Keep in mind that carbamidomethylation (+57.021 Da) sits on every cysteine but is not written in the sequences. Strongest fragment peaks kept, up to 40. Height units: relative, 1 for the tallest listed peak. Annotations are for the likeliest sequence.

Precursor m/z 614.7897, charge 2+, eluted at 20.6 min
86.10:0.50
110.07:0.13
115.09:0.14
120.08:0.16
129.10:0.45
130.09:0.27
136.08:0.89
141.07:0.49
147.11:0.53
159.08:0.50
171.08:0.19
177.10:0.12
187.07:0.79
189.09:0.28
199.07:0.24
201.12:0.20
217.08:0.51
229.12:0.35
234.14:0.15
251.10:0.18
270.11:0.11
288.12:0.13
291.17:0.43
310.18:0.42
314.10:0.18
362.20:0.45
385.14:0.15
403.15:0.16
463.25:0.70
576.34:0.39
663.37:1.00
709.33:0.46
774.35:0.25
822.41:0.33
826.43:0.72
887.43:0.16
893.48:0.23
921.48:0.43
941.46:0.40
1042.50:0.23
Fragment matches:
  147.11 y1
  234.14 y2
  291.17 y3
  362.20 y4
  463.25 y5
  576.34 y6
  663.37 y7
  826.43 y8
  941.46 y9
  1042.50 y10
  187.07 b2
  288.12 b3
  403.15 b4
  129.10 y1-18
  130.09 y1-17
  270.11 b3-18
  385.14 b4-18
  159.08 a2
  189.09 internal DT-28
  199.07 internal DT-18
  201.12 internal SI
  217.08 internal DT
  251.10 internal YS
  86.10 imm. L/I
  136.08 imm. Y
Possible sequences:
1. ADTDYSITAGSK, 0.99
Theoretical neutral mass: 1227.5619 Da

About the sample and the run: The enzyme used for digestion was trypsin. Ions fragmented via HCD.